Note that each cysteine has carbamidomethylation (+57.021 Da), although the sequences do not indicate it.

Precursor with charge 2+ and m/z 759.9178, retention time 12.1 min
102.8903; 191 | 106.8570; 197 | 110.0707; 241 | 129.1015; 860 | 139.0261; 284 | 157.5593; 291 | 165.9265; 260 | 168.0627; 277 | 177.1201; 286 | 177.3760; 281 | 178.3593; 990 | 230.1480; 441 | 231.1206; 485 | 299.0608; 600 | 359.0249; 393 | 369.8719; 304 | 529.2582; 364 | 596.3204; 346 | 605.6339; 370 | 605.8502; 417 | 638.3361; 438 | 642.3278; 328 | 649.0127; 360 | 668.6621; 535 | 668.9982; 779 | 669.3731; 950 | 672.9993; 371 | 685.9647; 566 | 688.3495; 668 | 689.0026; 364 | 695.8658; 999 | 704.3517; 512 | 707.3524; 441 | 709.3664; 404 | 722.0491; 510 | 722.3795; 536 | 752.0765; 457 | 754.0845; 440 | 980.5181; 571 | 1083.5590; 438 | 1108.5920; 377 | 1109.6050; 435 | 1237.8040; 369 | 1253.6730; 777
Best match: KHAVSEGTKAVTKY, probability 80%
Precursor neutral mass: 1517.821 Da
Labelled peaks:
1083.5590 → y10
1253.6730 → y12
695.8658 → y13²⁺
709.3664 → b7
1108.5920 → b11
669.3731 → b13²⁺
596.3204 → b12-H2O²⁺
110.0707 → immonium H
1109.6050 → b11 M+1

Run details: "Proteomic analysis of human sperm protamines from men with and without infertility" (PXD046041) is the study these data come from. Species sampled: Homo sapiens. Sample details: material: sperm; extract: acid-extracted protamines, gel bands of protamine 1 and 2. Protein cleavage by chymotrypsin. Spectra were acquired on Orbitrap Fusion Lumos.